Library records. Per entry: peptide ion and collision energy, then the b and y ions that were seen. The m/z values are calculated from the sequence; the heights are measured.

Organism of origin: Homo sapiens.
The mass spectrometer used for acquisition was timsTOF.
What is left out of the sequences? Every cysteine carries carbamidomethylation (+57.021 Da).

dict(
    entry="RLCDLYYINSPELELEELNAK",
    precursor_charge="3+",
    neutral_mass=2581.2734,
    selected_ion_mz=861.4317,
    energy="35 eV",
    masses=np.array([332.193, 430.223, 445.277, 492.734, 545.250, 549.276, 574.320, 606.298, 642.838, 649.814, 658.334, 686.354, 703.362, 743.375, 762.861, 799.917, 816.446, 821.397, 883.925, 945.489, 984.461, 1058.573, 1069.509, 1097.545, 1157.051, 1211.588, 1284.668, 1298.620]),
    heights=np.array([0.413, 0.225, 1.000, 0.406, 0.420, 0.913, 0.703, 0.377, 0.464, 0.645, 0.348, 0.819, 0.471, 0.203, 0.529, 0.543, 0.072, 0.725, 0.065, 0.370, 0.435, 0.167, 0.413, 0.275, 0.536, 0.159, 0.355, 0.522]),
    assignment=["y3", "b3", "y4", "b7^2+", "b4", "b8^2+", "y5", "b9^2+", "y11^2+", "b10^2+", "b5", "y12^2+", "y6", "y13^2+", "b12^2+", "y14^2+", "y7", "b6", "b14^2+", "y8", "b7", "y9", "b17^2+", "b8", "y19^2+", "b9", "y11", "b10"]
)

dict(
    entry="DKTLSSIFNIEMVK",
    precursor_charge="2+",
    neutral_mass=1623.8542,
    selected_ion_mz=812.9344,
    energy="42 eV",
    masses=np.array([244.129, 345.177, 377.222, 458.261, 506.264, 545.293, 619.348, 632.325, 733.391, 745.409, 880.460, 892.477, 993.544, 1080.576, 1119.604, 1167.608, 1248.647, 1280.692, 1381.740]),
    heights=np.array([0.733, 0.600, 0.689, 0.504, 0.645, 0.259, 0.193, 0.378, 0.193, 0.348, 0.348, 0.081, 1.000, 0.281, 0.585, 0.393, 0.244, 0.200, 0.193]),
    assignment=["b2", "b3", "y3", "b4", "y4", "b5", "y5", "b6", "y6", "b7", "y7", "b8", "y8", "y9", "b10", "y10", "b11", "y11", "y12"]
)

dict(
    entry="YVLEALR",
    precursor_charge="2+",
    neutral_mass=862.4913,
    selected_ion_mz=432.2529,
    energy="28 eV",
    masses=np.array([288.203, 359.240, 488.283, 576.303, 601.367, 700.435]),
    heights=np.array([0.280, 0.338, 0.382, 0.262, 1.000, 0.244]),
    assignment=["y2", "y3", "y4", "b5", "y5", "y6"]
)

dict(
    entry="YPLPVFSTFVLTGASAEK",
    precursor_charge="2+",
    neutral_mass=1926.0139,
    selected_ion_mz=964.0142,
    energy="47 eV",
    masses=np.array([261.123, 347.193, 374.207, 434.225, 471.260, 505.262, 562.283, 570.329, 663.331, 717.397, 776.415, 875.483, 1022.552, 1123.599, 1151.614, 1264.698, 1365.745]),
    heights=np.array([1.000, 0.609, 0.564, 0.602, 0.759, 0.211, 0.511, 0.384, 0.534, 0.263, 0.609, 0.406, 0.068, 0.211, 0.451, 0.346, 0.180]),
    assignment=["b2", "y3", "b3", "y4", "b4", "y5", "y6", "b5", "y7", "b6", "y8", "y9", "y10", "y11", "b10", "b11", "b12"]
)

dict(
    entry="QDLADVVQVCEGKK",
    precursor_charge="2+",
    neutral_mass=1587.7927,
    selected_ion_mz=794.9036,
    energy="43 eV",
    masses=np.array([357.177, 428.214, 543.241, 621.302, 642.309, 720.371, 848.429, 869.436, 947.498, 1046.566, 1161.593, 1232.630]),
    heights=np.array([0.687, 1.000, 0.813, 0.410, 0.545, 0.612, 0.224, 0.858, 0.545, 0.492, 0.172, 0.224]),
    assignment=["b3", "b4", "b5", "y5", "b6", "y6", "y7", "b8", "y8", "y9", "y10", "y11"]
)

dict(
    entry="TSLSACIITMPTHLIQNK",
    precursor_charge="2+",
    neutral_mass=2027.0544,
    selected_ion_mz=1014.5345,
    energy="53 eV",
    masses=np.array([302.171, 389.214, 460.240, 502.298, 620.271, 752.441, 950.542, 1081.582, 1182.630, 1295.714, 1408.798]),
    heights=np.array([0.624, 0.911, 0.307, 0.544, 0.544, 0.723, 0.356, 0.238, 0.386, 0.228, 1.000]),
    assignment=["b3", "y3", "b5", "y4", "b6", "y6", "y8", "y9", "y10", "y11", "y12"]
)

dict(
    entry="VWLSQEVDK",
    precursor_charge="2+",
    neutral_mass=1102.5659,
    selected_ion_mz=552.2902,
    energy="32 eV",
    masses=np.array([286.155, 361.208, 490.251, 618.309, 705.341, 743.372, 818.425, 1004.505]),
    heights=np.array([0.323, 0.293, 0.567, 0.174, 0.393, 0.119, 1.000, 0.095]),
    assignment=["b2", "y3", "y4", "y5", "y6", "b6", "y7", "y8"]
)

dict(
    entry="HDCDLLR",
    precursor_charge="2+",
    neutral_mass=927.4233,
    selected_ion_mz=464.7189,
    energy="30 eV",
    masses=np.array([253.093, 401.287, 516.314, 528.151, 641.235, 676.345, 754.319, 791.372]),
    heights=np.array([0.490, 0.701, 0.680, 0.667, 0.497, 1.000, 0.340, 0.619]),
    assignment=["b2", "y3", "y4", "b4", "b5", "y5", "b6", "y6"]
)

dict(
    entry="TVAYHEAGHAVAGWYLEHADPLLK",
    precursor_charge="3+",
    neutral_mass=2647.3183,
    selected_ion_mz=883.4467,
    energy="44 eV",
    masses=np.array([272.160, 470.334, 483.725, 518.295, 519.244, 568.778, 572.283, 585.361, 599.827, 604.296, 632.807, 656.398, 701.325, 725.847, 772.362, 793.457, 829.384, 863.920, 922.499, 938.989, 966.443, 974.507, 1032.490, 1035.583, 1037.480, 1090.003, 1107.558, 1136.548, 1195.072, 1198.647, 1224.608, 1251.614, 1384.726, 1441.747, 1512.785]),
    heights=np.array([0.757, 0.953, 0.962, 1.000, 0.981, 1.000, 0.458, 0.430, 0.607, 0.729, 0.804, 0.505, 0.234, 0.617, 0.346, 0.785, 0.346, 0.729, 0.187, 0.262, 0.589, 0.495, 0.907, 0.589, 0.262, 0.691, 0.738, 0.421, 0.318, 0.533, 0.374, 0.935, 0.383, 0.365, 0.318]),
    assignment=["b3", "y4", "b9^2+", "y9^2+", "b10^2+", "b11^2+", "b5", "y5", "y10^2+", "b12^2+", "b13^2+", "y6", "b6", "b14^2+", "b7", "y7", "b8", "b16^2+", "y8", "y17^2+", "b9", "y18^2+", "b19^2+", "y9", "b10", "b20^2+", "y20^2+", "b11", "b22^2+", "y10", "y22^2+", "b23^2+", "y11", "y12", "y13"]
)

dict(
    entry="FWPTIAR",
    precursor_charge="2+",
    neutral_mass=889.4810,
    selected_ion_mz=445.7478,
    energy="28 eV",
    masses=np.array([175.119, 334.155, 359.240, 460.288, 557.341]),
    heights=np.array([0.441, 0.204, 0.326, 0.263, 1.000]),
    assignment=["y1", "b2", "y3", "y4", "y5"]
)